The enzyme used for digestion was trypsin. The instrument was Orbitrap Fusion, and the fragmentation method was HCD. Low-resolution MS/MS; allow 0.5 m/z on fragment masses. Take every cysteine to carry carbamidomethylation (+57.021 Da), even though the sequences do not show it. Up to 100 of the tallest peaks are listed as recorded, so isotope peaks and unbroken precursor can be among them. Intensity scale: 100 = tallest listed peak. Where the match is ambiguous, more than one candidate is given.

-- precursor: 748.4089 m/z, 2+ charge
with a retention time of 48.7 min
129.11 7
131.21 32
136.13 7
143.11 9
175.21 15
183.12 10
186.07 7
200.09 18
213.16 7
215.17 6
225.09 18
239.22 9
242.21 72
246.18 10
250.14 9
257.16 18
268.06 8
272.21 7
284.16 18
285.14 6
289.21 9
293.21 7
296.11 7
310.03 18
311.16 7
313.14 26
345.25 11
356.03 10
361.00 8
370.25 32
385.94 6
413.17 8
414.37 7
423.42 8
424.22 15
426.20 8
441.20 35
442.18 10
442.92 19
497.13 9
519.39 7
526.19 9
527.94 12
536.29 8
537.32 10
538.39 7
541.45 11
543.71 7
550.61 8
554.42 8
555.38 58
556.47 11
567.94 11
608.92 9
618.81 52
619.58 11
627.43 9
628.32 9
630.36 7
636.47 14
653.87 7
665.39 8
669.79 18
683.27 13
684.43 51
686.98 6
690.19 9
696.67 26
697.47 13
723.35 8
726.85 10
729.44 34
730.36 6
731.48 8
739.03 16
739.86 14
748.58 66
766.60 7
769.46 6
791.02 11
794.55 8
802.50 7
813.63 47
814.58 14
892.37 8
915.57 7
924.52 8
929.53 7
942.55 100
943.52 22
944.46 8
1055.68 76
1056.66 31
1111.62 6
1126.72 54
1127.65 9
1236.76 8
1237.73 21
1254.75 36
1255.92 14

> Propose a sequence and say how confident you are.
LQQAIEEEPIVAR [0.99]

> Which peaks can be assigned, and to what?
942.55 y8 | 1055.68 y9 | 242.21 b2 | 555.38 y5 | 1126.72 y10 | 684.43 y6 | 813.63 y7 | 1254.75 y11 | 441.20 b4 | 370.25 b3 | 1056.66 y9+i | 943.52 y8+i | 1237.73 y11-NH3 | 225.09 b2-NH3 | 424.22 b4-NH3 | 175.21 y1 | 814.58 y7+i | 1255.92 y11+i | 556.47 y5+i | 345.25 y3 | 537.32 b5-NH3 | 246.18 y2 | 442.18 b4+i | 1127.65 y10+i | 794.55 b7-H2O | 554.42 b5 | 665.39 b6-H2O | 423.42 b4-H2O | 1236.76 y11-H2O | 536.29 b5-H2O | 519.39 y9-H2O(2+)

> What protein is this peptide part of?
DNA polymerase III subunit alpha (dnaE, A0AAX3WHV2), residues 514 to 526.